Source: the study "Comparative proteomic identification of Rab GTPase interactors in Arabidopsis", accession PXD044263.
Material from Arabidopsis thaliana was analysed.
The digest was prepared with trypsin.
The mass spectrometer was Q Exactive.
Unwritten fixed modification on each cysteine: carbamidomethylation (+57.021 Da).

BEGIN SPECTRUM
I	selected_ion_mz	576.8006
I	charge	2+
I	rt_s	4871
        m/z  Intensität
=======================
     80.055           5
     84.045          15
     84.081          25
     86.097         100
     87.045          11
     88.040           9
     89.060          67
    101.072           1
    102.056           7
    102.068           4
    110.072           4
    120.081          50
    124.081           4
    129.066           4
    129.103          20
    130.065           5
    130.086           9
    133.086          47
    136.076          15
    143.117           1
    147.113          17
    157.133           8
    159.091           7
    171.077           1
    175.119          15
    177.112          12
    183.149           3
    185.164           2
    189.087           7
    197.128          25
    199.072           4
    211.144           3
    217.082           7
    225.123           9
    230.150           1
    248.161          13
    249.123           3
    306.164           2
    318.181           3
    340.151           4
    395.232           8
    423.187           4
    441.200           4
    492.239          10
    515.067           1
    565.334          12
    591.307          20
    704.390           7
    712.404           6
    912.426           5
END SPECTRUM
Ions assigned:
147.11,y(1) +K
248.16,y(2) +T
395.23,y(3) +F
565.33,y(5) +GL
712.40,y(6) +F
225.12,b(2) +[Gln->pyro-Glu]-QI
340.15,b(3) +D
441.20,b(4) +T
129.10,y(1)-H2O
130.09,y(1)-NH3
230.15,y(2)-H2O
423.19,b(4)-H2O
84.05,a(1)
197.13,a(2)
189.09,int DT-CO
199.07,int DT-H2O
217.08,int DT
249.12,int TF
318.18,int FGL
84.08,immonium K-NH3
86.10,immonium L/I
88.04,immonium D
101.07,immonium Q
120.08,immonium F
ID: [Gln->pyro-Glu]-QIDTFGLFTK
Match confidence: near certain
Mods: cyclisation to pyroglutamate on the N-terminus
Molecular formula: C55H81N11O16
Cleavages seen: 7 of 9
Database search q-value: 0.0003
Stretches of unproven order: Q1-I2, G6-L7